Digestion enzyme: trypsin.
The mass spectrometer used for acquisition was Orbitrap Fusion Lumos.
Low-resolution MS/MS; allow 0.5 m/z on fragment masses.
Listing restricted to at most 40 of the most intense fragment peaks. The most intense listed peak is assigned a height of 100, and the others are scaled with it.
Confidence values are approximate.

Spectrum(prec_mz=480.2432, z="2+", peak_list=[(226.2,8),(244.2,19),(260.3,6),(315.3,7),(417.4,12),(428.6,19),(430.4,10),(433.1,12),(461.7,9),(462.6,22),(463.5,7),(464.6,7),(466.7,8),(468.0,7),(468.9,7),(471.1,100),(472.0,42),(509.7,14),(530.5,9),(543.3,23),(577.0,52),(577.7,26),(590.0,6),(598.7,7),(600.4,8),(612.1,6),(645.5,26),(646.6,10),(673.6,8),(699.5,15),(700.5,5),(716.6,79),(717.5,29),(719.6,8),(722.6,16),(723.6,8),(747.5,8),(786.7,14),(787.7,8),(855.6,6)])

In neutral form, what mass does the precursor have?
Subtract 1.00728 from the m/z and multiply the result by 2: 958.472 Da.

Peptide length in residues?
The peptide is 8 residues long.

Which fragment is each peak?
{"prec-H2O^2+": 471.1, "y6": 716.6, "y6 isotope": 717.5, "y5": 645.5, "b5": 543.3, "b2": 244.2, "y6-NH3": 699.5, "y3": 417.4, "b4": 430.4, "y5 isotope": 646.6, "y4": 530.5, "b2-H2O": 226.2, "b3": 315.3, "y6-NH3 isotope": 700.5}

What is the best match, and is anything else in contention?
NEADILER
ID confidence: 98%